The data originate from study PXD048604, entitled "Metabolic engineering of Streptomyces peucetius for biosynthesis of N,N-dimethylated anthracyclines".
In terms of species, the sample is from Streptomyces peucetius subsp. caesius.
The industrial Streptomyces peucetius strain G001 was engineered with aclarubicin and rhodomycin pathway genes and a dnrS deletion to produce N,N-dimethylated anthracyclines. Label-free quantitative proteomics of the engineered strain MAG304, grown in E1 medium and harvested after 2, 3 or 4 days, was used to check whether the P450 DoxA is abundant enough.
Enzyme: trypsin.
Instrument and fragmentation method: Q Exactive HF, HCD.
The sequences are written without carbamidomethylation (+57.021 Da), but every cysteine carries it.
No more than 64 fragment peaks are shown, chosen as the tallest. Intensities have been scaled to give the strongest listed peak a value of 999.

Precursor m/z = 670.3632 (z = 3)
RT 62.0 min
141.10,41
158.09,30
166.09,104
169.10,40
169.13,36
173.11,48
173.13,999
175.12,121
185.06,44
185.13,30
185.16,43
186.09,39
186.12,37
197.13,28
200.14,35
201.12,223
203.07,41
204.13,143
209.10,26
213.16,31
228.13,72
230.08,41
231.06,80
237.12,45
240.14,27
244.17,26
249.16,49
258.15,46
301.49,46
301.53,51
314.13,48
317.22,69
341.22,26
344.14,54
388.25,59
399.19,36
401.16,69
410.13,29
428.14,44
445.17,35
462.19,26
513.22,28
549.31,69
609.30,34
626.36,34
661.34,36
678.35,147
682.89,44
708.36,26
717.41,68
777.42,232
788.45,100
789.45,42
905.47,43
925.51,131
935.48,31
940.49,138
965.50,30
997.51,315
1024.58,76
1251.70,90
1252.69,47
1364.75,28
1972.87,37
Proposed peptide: none found
Neutral mass: 2008.068 Da